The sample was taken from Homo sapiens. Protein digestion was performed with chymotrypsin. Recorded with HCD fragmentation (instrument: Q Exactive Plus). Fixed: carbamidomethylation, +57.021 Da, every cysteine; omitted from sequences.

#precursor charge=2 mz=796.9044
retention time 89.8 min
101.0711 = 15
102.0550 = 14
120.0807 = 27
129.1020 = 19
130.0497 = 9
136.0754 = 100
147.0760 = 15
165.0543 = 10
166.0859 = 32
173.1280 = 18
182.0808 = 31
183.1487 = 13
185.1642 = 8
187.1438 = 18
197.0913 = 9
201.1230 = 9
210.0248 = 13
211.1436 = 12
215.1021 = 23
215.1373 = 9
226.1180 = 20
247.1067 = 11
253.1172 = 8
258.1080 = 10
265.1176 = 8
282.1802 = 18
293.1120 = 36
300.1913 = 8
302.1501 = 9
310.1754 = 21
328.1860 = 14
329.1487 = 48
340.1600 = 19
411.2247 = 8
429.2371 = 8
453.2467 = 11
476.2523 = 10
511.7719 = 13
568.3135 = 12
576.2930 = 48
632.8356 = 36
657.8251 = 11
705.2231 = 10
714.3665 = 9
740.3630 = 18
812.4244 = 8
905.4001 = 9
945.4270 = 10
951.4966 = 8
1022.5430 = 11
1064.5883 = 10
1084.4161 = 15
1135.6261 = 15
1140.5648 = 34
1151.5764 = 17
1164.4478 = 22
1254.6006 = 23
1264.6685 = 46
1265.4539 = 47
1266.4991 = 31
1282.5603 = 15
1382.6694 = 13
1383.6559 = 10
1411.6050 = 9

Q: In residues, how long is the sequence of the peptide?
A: It contains 14 residues.

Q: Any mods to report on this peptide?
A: None to report.

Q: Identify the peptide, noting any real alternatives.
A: IPQNPARSSLAEYF (very strong)

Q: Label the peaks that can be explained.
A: immonium Q 101.0711, immonium E 102.0550, immonium F 120.0807, immonium Y 136.0754, y1 166.0859, internal SL-CO 173.1280, a2 183.1487, internal SL 201.1230, b2 211.1436, internal PQ 226.1180, internal EY-CO 265.1176, internal EY 293.1120, y2 329.1487, internal PQN 340.1600, b4 453.2467, b9^2 476.2523, b11^2 568.3135, b12^2 632.8356, b13^2 714.3665, y13^2 740.3630, b9 951.4966, b10 1064.5883, b11 1135.6261, y10 1140.5648, y11 1254.6006, b12 1264.6685, y12 1382.6694

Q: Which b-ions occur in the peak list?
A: b2, b4, b9, b10, b11, b12 and b13.

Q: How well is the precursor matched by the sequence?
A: Theoretical m/z = 796.9070, thus error = -3.3 ppm.

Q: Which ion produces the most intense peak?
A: That peak, m/z 136.0754, is immonium Y: the immonium ion of tyrosine.